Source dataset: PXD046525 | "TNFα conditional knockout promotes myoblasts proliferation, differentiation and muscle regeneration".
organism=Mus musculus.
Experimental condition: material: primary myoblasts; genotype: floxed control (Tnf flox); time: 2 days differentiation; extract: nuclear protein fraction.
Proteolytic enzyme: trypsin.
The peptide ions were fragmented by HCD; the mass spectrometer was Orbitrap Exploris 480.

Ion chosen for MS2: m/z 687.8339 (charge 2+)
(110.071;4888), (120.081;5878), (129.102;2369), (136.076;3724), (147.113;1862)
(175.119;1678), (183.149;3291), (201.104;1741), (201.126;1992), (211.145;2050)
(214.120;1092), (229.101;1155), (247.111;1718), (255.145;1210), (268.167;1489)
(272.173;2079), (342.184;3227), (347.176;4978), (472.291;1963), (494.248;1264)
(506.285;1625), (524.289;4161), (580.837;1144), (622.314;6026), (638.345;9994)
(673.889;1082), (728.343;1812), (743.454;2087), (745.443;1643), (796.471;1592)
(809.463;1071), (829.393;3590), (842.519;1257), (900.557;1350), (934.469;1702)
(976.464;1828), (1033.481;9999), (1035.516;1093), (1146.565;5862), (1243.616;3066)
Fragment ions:
147.11  y1
347.18  y3
494.25  y4
728.34  y6
829.39  y7
976.46  y8
1033.48  y9
1146.57  y10
1243.62  y11
622.31  y11^2
229.10  b2
342.18  b3
129.10  y1-18
201.10  a2
183.15  internal PL-28
211.15  internal PL
268.17  internal PLG
120.08  immonium F
Match: MPLGFTFSFPCK
Probability: 99%
PTMs: none
Theoretical neutral mass: 1373.6512 Da
Error: +1.5 ppm
Explained intensity: 55%
Bonds covered: 9 of 11
Residues whose order the peaks leave open: F7-S8, P10-C11